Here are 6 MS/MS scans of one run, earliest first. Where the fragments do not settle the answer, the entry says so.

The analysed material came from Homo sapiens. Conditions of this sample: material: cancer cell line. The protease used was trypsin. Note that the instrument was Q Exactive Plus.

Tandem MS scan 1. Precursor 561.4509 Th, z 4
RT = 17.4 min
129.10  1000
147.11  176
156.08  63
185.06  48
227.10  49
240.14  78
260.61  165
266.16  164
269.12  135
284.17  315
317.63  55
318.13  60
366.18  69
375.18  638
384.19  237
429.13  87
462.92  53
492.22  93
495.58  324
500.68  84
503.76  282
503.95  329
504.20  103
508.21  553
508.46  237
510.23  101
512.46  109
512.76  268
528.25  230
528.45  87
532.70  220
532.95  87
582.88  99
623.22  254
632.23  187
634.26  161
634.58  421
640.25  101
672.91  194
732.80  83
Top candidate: none found
Neutral mass: 2241.774 Da

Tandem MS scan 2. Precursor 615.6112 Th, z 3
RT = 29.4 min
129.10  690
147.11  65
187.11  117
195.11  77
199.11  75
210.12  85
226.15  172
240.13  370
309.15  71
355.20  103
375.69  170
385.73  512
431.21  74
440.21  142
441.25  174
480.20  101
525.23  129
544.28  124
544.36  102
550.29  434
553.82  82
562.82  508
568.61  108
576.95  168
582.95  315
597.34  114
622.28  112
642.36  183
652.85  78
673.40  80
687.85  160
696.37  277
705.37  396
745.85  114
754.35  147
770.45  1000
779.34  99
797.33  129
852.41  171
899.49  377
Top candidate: no peptide assigned
Neutral mass: 1843.812 Da

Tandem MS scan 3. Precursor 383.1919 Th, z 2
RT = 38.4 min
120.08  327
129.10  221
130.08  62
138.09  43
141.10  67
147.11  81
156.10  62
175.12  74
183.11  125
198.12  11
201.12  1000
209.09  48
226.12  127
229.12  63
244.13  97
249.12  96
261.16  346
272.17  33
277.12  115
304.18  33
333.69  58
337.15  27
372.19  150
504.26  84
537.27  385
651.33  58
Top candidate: unassigned
Neutral mass: 764.369 Da

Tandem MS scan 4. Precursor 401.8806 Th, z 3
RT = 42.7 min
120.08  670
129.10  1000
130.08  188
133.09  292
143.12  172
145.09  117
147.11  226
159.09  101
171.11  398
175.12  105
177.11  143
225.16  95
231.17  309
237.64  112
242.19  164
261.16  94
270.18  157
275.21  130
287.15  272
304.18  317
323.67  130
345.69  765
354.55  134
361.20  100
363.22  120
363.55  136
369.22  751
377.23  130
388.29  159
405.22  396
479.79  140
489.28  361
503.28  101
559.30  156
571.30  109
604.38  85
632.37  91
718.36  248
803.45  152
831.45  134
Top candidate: FRTPS(+79.97)FLKK
Probability: 95%
Chemical formula: C54H87N14O15P | Precursor error: -1.1 ppm | Matched intensity: 54% | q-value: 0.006 | Neutral mass: 1202.620 Da | Order not fixed by the main ion series: F1-R2, P4-F6
Peak identities: 120.08 immonium F; 129.10 y_1-H2O; 130.08 y_1-NH3; 147.11 y_1; 242.19 int. LK; 275.21 y_2; 287.15 b_2-NH3; 304.18 b_2; 369.22 parent-H3PO4^3; 377.23 a_3; 388.29 y_3; 405.22 b_3; 479.79 y_8-H3PO4^2; 571.30 b_5-H3PO4; 604.38 y_5-H3PO4; 718.36 b_6-H3PO4; 831.45 b_7-H3PO4

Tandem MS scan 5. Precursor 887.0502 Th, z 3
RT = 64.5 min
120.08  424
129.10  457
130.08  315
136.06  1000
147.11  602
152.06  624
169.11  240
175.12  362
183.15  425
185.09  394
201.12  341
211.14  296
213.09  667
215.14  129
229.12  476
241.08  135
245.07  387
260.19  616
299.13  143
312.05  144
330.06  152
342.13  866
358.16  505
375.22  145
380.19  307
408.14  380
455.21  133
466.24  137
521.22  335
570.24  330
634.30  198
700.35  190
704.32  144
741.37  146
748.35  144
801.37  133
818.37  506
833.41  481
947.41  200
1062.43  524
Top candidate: LDEYLNSPLPDEIDENS(+79.97)MEDIK
Probability: 98%
Chemical formula: C110H172N25O47PS | Precursor error: -0.3 ppm | Matched intensity: 48% | Protein: Chloride intracellular channel protein 4 (CLIC4, Q9Y696) | Species: Homo sapiens | Neutral mass: 2658.129 Da | Order not fixed by the main ion series: L1-D2, S7-E19
Peak identities: 129.10 y_1-H2O; 130.08 y_1-NH3; 147.11 y_1; 201.12 a_2; 229.12 b_2; 260.19 y_2; 299.13 int. NSP; 342.13 int. PDE; 358.16 b_3; 375.22 y_3; 408.14 int. DEY; 455.21 int. LPDE; 521.22 b_4; 570.24 int. PDEID; 634.30 b_5; 704.32 y_6-H3PO4; 748.35 b_6; 947.41 y_8-H3PO4; 1062.43 y_9-H3PO4

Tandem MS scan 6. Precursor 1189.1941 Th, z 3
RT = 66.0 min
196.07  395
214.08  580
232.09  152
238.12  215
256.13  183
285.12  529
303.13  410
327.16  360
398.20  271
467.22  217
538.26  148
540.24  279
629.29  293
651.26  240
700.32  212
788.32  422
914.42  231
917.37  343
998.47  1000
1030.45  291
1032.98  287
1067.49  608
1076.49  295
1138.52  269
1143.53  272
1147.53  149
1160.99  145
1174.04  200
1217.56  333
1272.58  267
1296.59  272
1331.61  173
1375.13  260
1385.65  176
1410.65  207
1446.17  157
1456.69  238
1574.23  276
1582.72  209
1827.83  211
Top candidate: unassigned
Neutral mass: 3564.560 Da